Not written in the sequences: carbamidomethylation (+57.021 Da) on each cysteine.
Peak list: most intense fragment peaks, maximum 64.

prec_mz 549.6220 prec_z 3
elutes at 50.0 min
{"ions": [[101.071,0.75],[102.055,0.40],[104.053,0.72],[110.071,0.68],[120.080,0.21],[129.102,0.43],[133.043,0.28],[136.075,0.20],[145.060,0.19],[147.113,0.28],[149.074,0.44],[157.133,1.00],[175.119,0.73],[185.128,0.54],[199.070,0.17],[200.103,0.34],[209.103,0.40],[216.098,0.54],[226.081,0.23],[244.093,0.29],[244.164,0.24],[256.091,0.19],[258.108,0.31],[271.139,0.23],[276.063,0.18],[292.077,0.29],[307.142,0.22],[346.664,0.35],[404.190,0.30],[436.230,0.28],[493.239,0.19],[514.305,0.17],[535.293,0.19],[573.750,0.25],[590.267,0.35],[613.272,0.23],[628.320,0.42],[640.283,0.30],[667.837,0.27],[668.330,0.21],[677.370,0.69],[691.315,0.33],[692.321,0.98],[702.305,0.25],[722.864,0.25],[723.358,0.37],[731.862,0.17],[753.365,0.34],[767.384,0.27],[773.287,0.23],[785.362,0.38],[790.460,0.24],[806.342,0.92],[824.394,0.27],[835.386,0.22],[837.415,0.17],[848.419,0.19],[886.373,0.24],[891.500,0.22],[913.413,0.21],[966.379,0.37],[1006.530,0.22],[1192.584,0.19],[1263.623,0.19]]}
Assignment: IAQAADADTIYNRPK
Match confidence: confident
Other contenders: n/a
PTMs: none
Theoretical neutral mass: 1645.8424 Da
Error: +1.1 ppm
Share of listed intensity explained: 33%
Bond coverage: 12 of 14
Order taken from the database: D6-A7, N12-R13
Interpreted peaks: 101.071 imm Q | 129.102 y1-H2O | 136.075 imm Y | 147.113 y1 | 157.133 a2 | 185.128 b2 | 244.164 y2 | 258.108 int AAD | 271.139 int AQA | 514.305 y4 | 667.837 y12^2 | 677.370 y5 | 722.864 y13-H2O^2 | 723.358 y13-NH3^2 | 731.862 y13^2 | 767.384 y14^2 | 790.460 y6 | 891.500 y7 | 1006.530 y8 | 1192.584 y10 | 1263.623 y11

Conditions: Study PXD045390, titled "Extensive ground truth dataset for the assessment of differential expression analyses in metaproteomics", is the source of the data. Proteins were cut into peptides with trypsin. Data were collected with HCD fragmentation on Orbitrap Exploris 480.